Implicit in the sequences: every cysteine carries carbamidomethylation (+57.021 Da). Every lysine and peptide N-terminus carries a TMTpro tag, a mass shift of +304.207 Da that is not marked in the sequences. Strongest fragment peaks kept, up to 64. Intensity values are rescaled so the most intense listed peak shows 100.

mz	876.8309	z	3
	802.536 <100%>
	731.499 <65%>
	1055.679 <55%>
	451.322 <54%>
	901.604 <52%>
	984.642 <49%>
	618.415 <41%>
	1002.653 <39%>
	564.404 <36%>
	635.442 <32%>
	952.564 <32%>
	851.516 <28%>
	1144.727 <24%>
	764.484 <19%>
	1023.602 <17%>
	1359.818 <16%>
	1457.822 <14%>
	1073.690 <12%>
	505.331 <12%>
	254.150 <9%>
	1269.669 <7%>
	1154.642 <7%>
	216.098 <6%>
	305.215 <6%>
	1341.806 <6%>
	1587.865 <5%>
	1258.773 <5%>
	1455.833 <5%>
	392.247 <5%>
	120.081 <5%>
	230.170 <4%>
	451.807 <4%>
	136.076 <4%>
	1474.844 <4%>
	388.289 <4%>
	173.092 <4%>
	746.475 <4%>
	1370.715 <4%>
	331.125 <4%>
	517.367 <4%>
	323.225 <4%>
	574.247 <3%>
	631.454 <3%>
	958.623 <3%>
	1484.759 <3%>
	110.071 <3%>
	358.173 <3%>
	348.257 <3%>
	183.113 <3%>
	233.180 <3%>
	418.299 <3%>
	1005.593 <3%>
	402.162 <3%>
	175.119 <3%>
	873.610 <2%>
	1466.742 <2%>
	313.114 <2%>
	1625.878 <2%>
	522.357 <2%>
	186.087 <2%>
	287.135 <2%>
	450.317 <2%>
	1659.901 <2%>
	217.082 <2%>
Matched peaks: 173.09: internal-TA; 186.09: internal-AN; 216.10: internal-NT; 217.08: internal-TD; 287.14: internal-ANT; 305.22: tag ion; 313.11: internal-NTD-H2O; 331.13: internal-NTD; 358.17: internal-TAAN; 392.25: b1; 402.16: internal-ANTD; 451.32: y1; 505.33: b2; 564.40: y2; 618.42: b3; 635.44: y3; 731.50: b4; 746.48: y4-H2O; 764.48: y4; 802.54: b5; 851.52: y5; 873.61: a6; 901.60: b6; 952.56: y6; 984.64: b7-H2O; 1002.65: b7; 1005.59: y7-H2O; 1023.60: y7; 1055.68: b8-H2O; 1073.69: b8; 1144.73: b9; 1154.64: y8; 1258.77: b10; 1269.67: y9; 1341.81: b11-H2O; 1359.82: b11; 1370.72: y10; 1457.82: b12-NH3; 1466.74: y11-H2O; 1474.84: b12; 1484.76: y11; 1587.87: b13-H2O; 1659.90: b14-NH3
Peptide matches:
1. SIILAVTAANTDMATSEALK: 99%
Formula: C102[13C]14H200N24[15N]4O37S | Mass error: +0.3 ppm | Protein: Dynamin-1-like protein (Dnm1l, O35303) | Residues: 192-211 | Peptide ends: one end was not made by the enzyme

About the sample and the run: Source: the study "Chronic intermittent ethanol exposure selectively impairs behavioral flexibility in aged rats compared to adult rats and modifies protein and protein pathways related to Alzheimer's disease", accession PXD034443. The analysed material came from Rattus norvegicus. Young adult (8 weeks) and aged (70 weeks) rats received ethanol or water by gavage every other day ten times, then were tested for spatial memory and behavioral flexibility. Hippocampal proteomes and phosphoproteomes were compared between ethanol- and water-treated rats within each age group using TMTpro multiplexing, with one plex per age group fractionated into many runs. Experimental condition: material: hippocampus; time: aged (70 weeks old at start); tmt mix: ethanol gavage and water gavage rats; fraction: 14. Cleavage enzyme: trypsin. Data were collected on Q Exactive HF.